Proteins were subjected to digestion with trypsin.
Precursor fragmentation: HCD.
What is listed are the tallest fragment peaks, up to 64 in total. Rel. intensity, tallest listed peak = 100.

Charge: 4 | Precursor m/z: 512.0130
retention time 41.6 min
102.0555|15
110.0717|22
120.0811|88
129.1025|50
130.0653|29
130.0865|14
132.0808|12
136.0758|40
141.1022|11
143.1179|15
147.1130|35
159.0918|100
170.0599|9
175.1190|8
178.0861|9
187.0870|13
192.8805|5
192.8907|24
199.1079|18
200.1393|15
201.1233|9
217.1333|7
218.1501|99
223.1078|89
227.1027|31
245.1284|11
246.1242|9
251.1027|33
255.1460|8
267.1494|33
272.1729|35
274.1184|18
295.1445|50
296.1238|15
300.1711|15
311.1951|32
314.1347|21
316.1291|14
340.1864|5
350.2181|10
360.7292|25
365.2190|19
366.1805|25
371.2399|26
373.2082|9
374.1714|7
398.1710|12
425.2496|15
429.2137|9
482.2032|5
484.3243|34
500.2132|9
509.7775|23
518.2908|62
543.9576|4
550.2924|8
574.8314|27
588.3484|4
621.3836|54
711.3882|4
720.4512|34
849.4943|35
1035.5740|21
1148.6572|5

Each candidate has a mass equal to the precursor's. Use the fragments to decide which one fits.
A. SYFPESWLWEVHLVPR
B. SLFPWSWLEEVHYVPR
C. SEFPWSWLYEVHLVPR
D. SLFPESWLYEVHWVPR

The peptide is SYFPESWLWEVHLVPR (A). Matching b and y ions: 17 for A, 4 for B, 10 for C and 4 for D.

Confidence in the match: near certain
Assignments:
y(1): 175.1190
y(2): 272.1729
y(3): 371.2399
y(4): 484.3243
y(5): 621.3836
y(5)++: 311.1951
y(6): 720.4512
y(6)++: 360.7292
y(7): 849.4943
y(7)++: 425.2496
y(8): 1035.5740
y(8)++: 518.2908
y(9): 1148.6572
y(9)++: 574.8314
y(11)++: 711.3882
b(2): 251.1027
b(3): 398.1710
y(2)-NH3: 255.1460
y(8)-NH3++: 509.7775
a(2): 223.1078
int PE-CO: 199.1079
int FP-CO: 217.1333
int PE: 227.1027
int FP: 245.1284
int SW-CO: 246.1242
int SW: 274.1184
int PES-H2O: 296.1238
int WL: 300.1711
int PES: 314.1347
int WE: 316.1291
int VHL: 350.2181
int FPE: 374.1714
int LWE: 429.2137
int PESW: 500.2132
E immonium: 102.0555
H immonium: 110.0717
F immonium: 120.0811
Y immonium: 136.0758
W immonium: 159.0918